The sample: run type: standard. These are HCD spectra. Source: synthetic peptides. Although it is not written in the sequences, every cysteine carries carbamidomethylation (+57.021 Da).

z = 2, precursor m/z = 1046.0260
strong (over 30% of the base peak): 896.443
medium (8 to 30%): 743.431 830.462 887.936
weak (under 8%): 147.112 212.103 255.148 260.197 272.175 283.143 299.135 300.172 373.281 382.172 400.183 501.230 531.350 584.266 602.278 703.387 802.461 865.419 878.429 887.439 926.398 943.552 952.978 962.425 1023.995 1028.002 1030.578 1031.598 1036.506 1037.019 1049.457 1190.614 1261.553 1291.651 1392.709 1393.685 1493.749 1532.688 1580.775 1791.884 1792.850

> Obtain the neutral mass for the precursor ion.
From (m/z − 1.00728) × 2 we get 2090.037 Da.

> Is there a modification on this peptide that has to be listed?
None to report.

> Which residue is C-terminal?
Lysine, i.e. K.

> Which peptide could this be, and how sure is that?
WLPNSTTTCSLSPDSAILK (99%)

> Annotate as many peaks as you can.
y1 at 147.112, int. PN at 212.103, y2 at 260.197, a2 at 272.175, int. PNS at 299.135, b2 at 300.172, y3 at 373.281, int. PNST at 400.183, int. PNSTT at 501.230, y5 at 531.350, int. PNSTTT at 602.278, y7 at 743.431, y8 at 830.462, y17-18(2+) at 887.439, y17-17(2+) at 887.936, y17(2+) at 896.443, y9 at 943.552, y18(2+) at 952.978, y10 at 1030.578, p-18(2+) at 1037.019, y11 at 1190.614, y12 at 1291.651, y13 at 1392.709, y14 at 1493.749, y15 at 1580.775, y17 at 1791.884

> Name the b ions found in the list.
b2.